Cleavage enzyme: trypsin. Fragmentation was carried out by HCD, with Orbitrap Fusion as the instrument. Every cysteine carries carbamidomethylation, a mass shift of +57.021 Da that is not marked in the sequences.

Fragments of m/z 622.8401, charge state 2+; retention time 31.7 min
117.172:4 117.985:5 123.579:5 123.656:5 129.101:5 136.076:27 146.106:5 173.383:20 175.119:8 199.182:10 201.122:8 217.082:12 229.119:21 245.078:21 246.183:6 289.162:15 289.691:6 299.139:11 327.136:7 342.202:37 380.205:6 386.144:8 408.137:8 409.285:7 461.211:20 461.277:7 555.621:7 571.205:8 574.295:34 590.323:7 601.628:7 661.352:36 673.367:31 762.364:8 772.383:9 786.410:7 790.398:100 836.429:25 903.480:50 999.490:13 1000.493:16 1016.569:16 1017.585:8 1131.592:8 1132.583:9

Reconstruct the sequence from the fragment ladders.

The neutral mass calculated from the precursor m/z 622.8401 and charge 2+ is 1243.666 Da.

From a start of water plus a proton (19.018), the y ions read from the C-terminal end:
y2 246.183: +227.165 = a mass that would fit K + V
y4 461.277: +215.094 = a mass that would fit N + T, or Q + S
y5 590.323: +129.046 = E
y6 661.352: +71.029 = A
y7 790.398: +129.046 = E
y8 903.480: +113.082 = L/I
y9 1016.569: +113.089 = L/I
y10 1131.592: +115.023 = D
End of the y ladder to MH+: 113.08 = L/I

b ions: N-terminus first, starting mass one proton (1.007):
b2 229.119: +228.112 = a mass that would fit D + L/I, or E + V, or M + P
b3 342.202: +113.083 = L/I
b(n) 999.490: +657.288 = an unread stretch
The last b ion falls 227.17 short of MH+ minus water, which corresponds to a mass that would fit K + V

Putting the steps together: LDLLEAE(215.094 Da)(227.165 Da). This is not a full sequence. L stands for leucine or isoleucine, which have the same mass.

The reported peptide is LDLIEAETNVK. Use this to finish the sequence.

- TN: calculated 215.091, observed 215.094
- VK: calculated 227.163, observed 227.165
Its calculated mass is 1243.666 Da, and the precursor gives 1243.666.

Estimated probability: 99%
Peaks accounted for:
y2 246.183
y4 461.277
y5 590.323
y6 661.352
y7 790.398
y8 903.480
y9 1016.569
y10 1131.592
b2 229.119
b3 342.202
b9 999.490
y1-H2O 129.101
y7-H2O 772.383
a2 201.122